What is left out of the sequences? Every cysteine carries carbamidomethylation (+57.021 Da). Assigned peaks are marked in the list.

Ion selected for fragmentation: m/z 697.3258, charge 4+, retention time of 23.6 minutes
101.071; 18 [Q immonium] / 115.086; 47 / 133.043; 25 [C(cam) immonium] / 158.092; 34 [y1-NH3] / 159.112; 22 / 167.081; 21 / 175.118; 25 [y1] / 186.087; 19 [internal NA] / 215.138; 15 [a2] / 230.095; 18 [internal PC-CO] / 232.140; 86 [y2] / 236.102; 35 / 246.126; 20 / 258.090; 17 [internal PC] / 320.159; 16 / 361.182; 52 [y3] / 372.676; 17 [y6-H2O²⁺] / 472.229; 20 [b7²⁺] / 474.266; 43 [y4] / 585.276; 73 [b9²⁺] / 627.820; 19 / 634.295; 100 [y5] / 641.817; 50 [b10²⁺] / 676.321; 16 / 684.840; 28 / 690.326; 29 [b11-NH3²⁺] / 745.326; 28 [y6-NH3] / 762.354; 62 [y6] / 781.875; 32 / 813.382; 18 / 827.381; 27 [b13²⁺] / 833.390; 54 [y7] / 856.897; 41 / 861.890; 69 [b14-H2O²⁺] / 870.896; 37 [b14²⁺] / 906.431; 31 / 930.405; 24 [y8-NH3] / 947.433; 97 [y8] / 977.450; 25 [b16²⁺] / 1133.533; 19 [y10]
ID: IERNCRNPELNPCSVNAQCIEGR 99%
Modifications: only the fixed ones
Monoisotopic mass: 2785.2807 Da
Error: -2.4 ppm
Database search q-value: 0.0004
Species: Equus caballus
Observed mass: 2785.274 Da
Order not shown by the fragments: I1-N7, P8-E9, N11-C13

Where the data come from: The material is from Equus caballus. Recorded for this sample: material: synovial fluid; extract: ProteoMiner depleted. Cleavage enzyme: trypsin. The instrument used was Q Exactive.